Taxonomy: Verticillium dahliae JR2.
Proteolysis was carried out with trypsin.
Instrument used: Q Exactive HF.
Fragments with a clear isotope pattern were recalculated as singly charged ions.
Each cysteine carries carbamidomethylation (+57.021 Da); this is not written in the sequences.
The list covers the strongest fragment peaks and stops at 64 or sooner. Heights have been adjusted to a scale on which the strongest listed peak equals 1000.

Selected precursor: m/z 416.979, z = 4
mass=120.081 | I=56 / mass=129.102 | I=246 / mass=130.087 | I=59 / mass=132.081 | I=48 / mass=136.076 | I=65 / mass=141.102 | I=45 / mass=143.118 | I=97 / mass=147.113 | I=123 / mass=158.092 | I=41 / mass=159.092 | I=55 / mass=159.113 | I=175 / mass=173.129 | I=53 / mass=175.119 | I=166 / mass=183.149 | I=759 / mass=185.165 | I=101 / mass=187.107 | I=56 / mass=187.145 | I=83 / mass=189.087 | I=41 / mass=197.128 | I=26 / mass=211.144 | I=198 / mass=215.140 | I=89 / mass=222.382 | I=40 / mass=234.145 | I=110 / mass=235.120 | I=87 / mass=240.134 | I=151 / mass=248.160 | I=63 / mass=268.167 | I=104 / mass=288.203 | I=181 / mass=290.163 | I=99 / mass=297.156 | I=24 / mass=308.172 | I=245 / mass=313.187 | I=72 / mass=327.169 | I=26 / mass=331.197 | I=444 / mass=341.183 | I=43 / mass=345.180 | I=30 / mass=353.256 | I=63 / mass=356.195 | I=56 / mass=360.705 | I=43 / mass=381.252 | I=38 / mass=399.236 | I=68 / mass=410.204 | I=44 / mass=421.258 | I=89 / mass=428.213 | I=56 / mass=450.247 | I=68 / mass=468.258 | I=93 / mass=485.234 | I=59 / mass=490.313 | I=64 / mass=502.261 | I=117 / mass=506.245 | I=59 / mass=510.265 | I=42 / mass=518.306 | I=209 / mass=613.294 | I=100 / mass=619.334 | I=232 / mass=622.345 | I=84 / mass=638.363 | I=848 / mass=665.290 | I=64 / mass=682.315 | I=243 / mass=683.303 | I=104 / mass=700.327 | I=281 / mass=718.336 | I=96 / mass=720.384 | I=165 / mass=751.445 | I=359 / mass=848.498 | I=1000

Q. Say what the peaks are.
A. 147.113 y1+, 234.145 y2+, 331.197 y3+, 468.258 y4+, 638.363 y6+, 751.445 y7+, 848.498 y8+, 718.336 b7+, 129.102 y1-H2O+, 130.087 y1-NH3+, 313.187 y3-H2O+, 450.247 y4-H2O+, 240.134 b2-H2O+, 341.183 b3-H2O+, 428.213 b4-H2O+, 485.234 b5-H2O+, 613.294 b6-H2O+, 700.327 b7-H2O+, 159.113 internal SV-CO, 183.149 internal PI-CO, 187.107 internal SV, 189.087 internal TS, 197.128 internal VP, 211.144 internal PI, 235.120 internal HP, 268.167 internal PIG, 308.172 internal GIH, 381.252 internal PIGI, 421.258 internal IGIH, 518.306 internal PIGIH

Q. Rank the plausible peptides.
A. EKTSGQSVPIGIHPSK
Estimated confidence: very high, 99%

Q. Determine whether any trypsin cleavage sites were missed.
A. The sequence shows 1: after K2.

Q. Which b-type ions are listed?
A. b7.